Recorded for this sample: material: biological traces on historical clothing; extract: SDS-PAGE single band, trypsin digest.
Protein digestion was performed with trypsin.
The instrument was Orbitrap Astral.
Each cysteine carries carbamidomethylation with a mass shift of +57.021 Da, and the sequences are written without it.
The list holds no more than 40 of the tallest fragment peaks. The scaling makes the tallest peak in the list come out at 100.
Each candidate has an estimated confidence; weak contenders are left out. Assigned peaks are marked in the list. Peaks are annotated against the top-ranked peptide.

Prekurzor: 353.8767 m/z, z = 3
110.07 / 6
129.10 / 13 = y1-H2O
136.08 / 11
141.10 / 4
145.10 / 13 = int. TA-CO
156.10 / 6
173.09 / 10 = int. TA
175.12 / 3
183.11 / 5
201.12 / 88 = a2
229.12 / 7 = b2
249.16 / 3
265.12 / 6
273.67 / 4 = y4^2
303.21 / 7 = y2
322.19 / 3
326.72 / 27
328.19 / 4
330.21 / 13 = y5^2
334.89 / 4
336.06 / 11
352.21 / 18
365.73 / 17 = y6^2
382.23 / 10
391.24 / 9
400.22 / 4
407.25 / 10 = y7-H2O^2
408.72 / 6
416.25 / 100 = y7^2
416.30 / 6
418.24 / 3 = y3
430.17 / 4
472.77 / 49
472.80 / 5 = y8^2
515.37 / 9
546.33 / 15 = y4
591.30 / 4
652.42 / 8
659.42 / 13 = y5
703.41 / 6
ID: DITALKDRK
Match probability: 99%
Modifications: none; Molecular formula: C45H82N14O15; Error: -0.1 ppm; Backbone bonds with an ion: 7 of 8; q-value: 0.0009; Observed mass: 1058.608 Da; Order taken from the database: R8-K9